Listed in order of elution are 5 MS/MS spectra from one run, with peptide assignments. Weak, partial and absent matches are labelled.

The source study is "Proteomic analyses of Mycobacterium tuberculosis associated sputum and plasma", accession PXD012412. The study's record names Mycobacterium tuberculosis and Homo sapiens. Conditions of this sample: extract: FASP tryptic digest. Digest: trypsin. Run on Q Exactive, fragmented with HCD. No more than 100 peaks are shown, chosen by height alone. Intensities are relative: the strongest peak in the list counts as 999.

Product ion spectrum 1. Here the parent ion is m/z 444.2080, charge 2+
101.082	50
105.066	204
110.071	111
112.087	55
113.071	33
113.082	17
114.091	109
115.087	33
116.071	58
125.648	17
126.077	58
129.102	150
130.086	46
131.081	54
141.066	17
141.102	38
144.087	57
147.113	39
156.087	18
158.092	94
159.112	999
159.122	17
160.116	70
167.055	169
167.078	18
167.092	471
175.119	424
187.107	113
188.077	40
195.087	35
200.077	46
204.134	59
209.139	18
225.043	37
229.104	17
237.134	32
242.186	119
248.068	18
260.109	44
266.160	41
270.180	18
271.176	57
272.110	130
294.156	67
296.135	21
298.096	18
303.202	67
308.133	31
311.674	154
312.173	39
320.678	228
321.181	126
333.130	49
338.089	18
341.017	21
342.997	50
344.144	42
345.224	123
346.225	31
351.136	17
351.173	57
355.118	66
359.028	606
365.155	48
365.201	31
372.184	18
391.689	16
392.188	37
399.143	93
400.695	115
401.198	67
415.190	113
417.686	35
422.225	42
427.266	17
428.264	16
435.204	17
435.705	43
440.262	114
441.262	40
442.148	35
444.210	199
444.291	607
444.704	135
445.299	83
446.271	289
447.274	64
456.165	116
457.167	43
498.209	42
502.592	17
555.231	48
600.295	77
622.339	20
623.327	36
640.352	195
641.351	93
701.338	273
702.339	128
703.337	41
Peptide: SC[Carbamidomethyl]H[Carbamidomethyl]TGLR 90%
PTMs: carbamidomethylation on C2 and carbamidomethylation on H3
Molecular formula: C34H58N14O12S
Mass error: -7.3 ppm
Cleavages seen: 5 of 6
Neutral mass: 886.401 Da
Annotated peaks: 110.071: imm. H; 112.087: imm. R-NH3; 158.092: y1-NH3; 175.119: y1; 248.068: b2; 271.176: y2-NH3; 311.674: y5-H2O^2; 312.173: y5-H2O^2 isotope; 320.678: y5^2; 321.181: y5^2 isotope; 345.224: y3; 346.225: y3 isotope; 391.689: y6-H2O^2; 400.695: y6^2; 401.198: y6^2 isotope; 435.204: parent-H2O^2; 442.148: b3; 444.210: parent^2; 446.271: y4; 447.274: y4 isotope; 456.165: internal-C[Carbamidomethyl]H[Carbamidomethyl]T; 457.167: internal-C[Carbamidomethyl]H[Carbamidomethyl]T isotope; 622.339: y5-H2O; 623.327: y5-NH3; 640.352: y5; 641.351: y5 isotope

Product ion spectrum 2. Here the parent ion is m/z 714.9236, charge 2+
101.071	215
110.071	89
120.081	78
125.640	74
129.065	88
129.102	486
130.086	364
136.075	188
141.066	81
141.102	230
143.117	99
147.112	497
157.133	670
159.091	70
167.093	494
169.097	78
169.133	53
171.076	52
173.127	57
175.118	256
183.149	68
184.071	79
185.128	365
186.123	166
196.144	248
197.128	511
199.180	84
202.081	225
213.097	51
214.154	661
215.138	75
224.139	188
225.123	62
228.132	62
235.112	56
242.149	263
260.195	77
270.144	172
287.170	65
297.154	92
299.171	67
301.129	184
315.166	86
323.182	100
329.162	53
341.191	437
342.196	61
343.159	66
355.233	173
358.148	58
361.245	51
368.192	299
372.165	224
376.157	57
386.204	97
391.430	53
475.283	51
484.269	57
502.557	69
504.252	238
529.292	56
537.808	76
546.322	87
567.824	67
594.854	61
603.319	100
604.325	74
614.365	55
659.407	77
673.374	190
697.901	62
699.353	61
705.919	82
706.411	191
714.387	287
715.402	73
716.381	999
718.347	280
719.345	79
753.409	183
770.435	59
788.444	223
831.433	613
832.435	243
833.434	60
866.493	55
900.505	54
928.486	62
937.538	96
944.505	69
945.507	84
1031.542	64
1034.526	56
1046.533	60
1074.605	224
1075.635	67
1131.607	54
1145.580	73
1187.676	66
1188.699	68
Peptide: QLLTK[Carbamidomethyl]ELANTIK 70%; or none of these 30%
Neutral mass: 1427.833 Da
Annotated peaks: 101.071: a1; 129.102: y1-H2O; 130.086: y1-NH3; 147.112: y1; 214.154: a2; 224.139: b2-H2O; 225.123: b2-NH3; 242.149: b2; 260.195: y2; 299.171: internal-LAN; 355.233: b3; 361.245: y3; 475.283: y4; 529.292: y5-NH3; 537.808: y9^2; 546.322: y5; 659.407: y6; 705.919: parent-H2O^2; 706.411: parent-NH3^2; 753.409: b6-NH3; 770.435: b6; 788.444: y7; 866.493: b7-NH3; 937.538: b8-NH3; 1074.605: y9; 1187.676: y10

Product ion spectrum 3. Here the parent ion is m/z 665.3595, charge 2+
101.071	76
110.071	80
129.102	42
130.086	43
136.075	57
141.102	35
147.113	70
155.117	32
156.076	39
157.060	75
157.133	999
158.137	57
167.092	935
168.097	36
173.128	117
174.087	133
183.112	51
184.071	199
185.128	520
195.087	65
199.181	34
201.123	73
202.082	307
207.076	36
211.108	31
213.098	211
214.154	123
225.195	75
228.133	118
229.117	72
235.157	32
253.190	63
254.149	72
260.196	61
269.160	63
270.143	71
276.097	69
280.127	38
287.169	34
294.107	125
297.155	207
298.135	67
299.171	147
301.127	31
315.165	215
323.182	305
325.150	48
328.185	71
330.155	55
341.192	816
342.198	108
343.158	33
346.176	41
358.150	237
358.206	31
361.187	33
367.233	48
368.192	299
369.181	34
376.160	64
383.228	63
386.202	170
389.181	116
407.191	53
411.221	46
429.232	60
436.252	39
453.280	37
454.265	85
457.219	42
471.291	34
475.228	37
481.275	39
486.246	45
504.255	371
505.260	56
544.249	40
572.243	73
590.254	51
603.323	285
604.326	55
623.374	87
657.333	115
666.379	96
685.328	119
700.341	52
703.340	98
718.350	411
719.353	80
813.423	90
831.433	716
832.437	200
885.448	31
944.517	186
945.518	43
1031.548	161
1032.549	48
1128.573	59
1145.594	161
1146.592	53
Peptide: ALNSIIDVYH[Carbamidomethyl]K 75%; or none of these 25%
Neutral mass: 1328.704 Da
Annotated peaks: 110.071: imm. H; 129.102: y1-H2O; 130.086: y1-NH3; 136.075: imm. Y; 147.113: y1; 157.133: a2; 158.137: a2 isotope; 173.128: internal-SI-CO; 174.087: internal-NS-CO; 183.112: internal-SI-H2O; 184.071: internal-NS-H2O; 185.128: b2; 201.123: internal-SI; 202.082: internal-NS; 228.133: internal-LN; 229.117: internal-ID; 297.155: internal-LNS-H2O; 299.171: b3; 315.165: internal-LNS; 323.182: y2-H2O; 328.185: internal-IDV; 330.155: internal-YH[Carbamidomethyl]-CO; 341.192: y2; 342.198: y2 isotope; 358.150: internal-YH[Carbamidomethyl]; 358.206: a4; 368.192: b4-H2O; 386.202: b4; 429.232: internal-SIID; 457.219: internal-VYH[Carbamidomethyl]; 481.275: b5-H2O; 486.246: y3-H2O; 504.255: y3; 505.260: y3 isotope; 572.243: internal-DVYH[Carbamidomethyl]; 603.323: y4; 604.326: y4 isotope; 700.341: y5-H2O; 718.350: y5; 719.353: y5 isotope; 813.423: y6-H2O; 831.433: y6; 832.437: y6 isotope; 944.517: y7; 945.518: y7 isotope; 1031.548: y8; 1032.549: y8 isotope; 1128.573: y9-NH3; 1145.594: y9; 1146.592: y9 isotope

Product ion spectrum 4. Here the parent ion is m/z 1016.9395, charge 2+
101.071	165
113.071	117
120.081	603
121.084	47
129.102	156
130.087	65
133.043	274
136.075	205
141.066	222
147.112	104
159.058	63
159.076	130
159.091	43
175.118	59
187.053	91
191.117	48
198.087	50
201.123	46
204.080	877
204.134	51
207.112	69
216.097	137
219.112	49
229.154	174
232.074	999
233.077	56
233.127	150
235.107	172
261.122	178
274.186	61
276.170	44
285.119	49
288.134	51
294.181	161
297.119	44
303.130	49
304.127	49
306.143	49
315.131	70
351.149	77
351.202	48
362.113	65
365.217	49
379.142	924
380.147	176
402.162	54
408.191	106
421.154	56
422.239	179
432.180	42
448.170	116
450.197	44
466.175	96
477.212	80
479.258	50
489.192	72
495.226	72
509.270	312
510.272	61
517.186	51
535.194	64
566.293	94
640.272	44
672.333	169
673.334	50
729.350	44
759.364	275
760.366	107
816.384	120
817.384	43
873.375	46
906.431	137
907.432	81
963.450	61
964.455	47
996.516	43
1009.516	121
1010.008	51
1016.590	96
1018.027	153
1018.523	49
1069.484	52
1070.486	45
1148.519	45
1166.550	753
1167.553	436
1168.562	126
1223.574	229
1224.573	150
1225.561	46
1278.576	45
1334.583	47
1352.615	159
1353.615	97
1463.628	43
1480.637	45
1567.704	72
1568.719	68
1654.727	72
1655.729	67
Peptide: C[Carbamidomethyl]AFSSQE[Carbamidomethyl]PYFSYSGAFK 90%
PTMs: carbamidomethylation on C1 and carbamidomethylation on E7
Molecular formula: C93H125N21O29S
Mass error: -1.4 ppm
Cleavages seen: 13 of 16
Neutral mass: 2031.864 Da
Annotated peaks: 101.071: imm. Q; 120.081: imm. F; 121.084: imm. F isotope; 129.102: y1-H2O; 130.087: y1-NH3; 133.043: a1; 136.075: imm. Y; 147.112: y1; 191.117: internal-AF-CO; 198.087: internal-SQ-H2O; 204.080: a2; 207.112: internal-FS-CO; 216.097: internal-SQ; 219.112: internal-AF; 232.074: b2; 233.077: b2 isotope; 233.127: internal-PY-CO; 235.107: internal-FS; 261.122: internal-PY; 276.170: y2-H2O; 285.119: internal-SSQ-H2O; 288.134: internal-AFS-H2O; 294.181: y2; 297.119: internal-QE[Carbamidomethyl]-H2O; 303.130: internal-SSQ; 306.143: internal-AFS; 315.131: internal-QE[Carbamidomethyl]; 351.149: a3; 365.217: y3; 379.142: b3; 380.147: b3 isotope; 402.162: internal-SQE[Carbamidomethyl]; 408.191: internal-PYF; 422.239: y4; 450.197: internal-FSSQ; 466.175: b4; 489.192: internal-SSQE[Carbamidomethyl]; 495.226: internal-PYFS; 509.270: y5; 510.272: y5 isotope; 535.194: b5-H2O; 672.333: y6; 673.334: y6 isotope; 759.364: y7; 760.366: y7 isotope; 906.431: y8; 907.432: y8 isotope; 1166.550: y10; 1167.553: y10 isotope; 1168.562: y10 2nd isotope; 1352.615: y11; 1353.615: y11 isotope; 1567.704: y13; 1568.719: y13 isotope; 1654.727: y14; 1655.729: y14 isotope

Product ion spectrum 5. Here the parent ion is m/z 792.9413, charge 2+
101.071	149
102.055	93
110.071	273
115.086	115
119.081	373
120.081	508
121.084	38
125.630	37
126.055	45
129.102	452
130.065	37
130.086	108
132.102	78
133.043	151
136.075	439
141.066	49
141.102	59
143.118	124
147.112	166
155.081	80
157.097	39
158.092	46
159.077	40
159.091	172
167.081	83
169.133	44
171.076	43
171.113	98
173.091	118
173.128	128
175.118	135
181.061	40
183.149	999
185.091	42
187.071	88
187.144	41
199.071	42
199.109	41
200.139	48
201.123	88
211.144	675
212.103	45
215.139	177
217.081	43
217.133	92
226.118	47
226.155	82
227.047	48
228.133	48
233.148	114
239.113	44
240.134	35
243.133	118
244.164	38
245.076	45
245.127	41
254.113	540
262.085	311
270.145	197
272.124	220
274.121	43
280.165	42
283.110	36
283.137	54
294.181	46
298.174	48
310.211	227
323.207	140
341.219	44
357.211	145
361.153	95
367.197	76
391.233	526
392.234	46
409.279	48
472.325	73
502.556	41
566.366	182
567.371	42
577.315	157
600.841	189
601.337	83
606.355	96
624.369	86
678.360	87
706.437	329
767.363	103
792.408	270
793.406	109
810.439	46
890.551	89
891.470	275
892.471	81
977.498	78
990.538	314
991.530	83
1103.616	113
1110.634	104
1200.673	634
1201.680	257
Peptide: SVTPPPRSAILTSMK 40%; or none of these 60%
Neutral mass: 1583.868 Da
Annotated peaks: 129.102: y1-H2O; 130.086: y1-NH3; 147.112: y1; 270.145: b3-H2O; 367.197: b4-H2O; 600.841: y11^2; 601.337: y11^2 isotope; 1103.616: y10; 1200.673: y11; 1201.680: y11 isotope